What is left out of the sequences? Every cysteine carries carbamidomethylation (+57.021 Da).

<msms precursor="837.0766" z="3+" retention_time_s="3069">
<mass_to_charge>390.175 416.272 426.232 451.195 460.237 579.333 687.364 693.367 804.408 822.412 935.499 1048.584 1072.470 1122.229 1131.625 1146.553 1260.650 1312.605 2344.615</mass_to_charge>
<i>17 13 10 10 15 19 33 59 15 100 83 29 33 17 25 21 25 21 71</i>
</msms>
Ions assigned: y4 = 579.33; y5 = 693.37; y6-H2O = 804.41; y6 = 822.41; y7 = 935.50; y8 = 1048.58; b9 = 1072.47; y9-CH4SO = 1131.63
Call: LIAEEEEEEIEM(ox)LLENYLQR
Match confidence: highly likely
Monoisotopic mass: 2508.1942 Da
Intensity explained: 59%
Neutral mass: 2508.208 Da

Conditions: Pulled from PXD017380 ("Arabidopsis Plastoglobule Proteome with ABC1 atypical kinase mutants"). Sample source (organism): Arabidopsis thaliana. Recorded for this sample: strain: Col-0; time: 2.5 weeks growth; medium: soil, 16 hour photoperiod. Enzymatic digestion was performed using trypsin. Spectrometer: Q Exactive.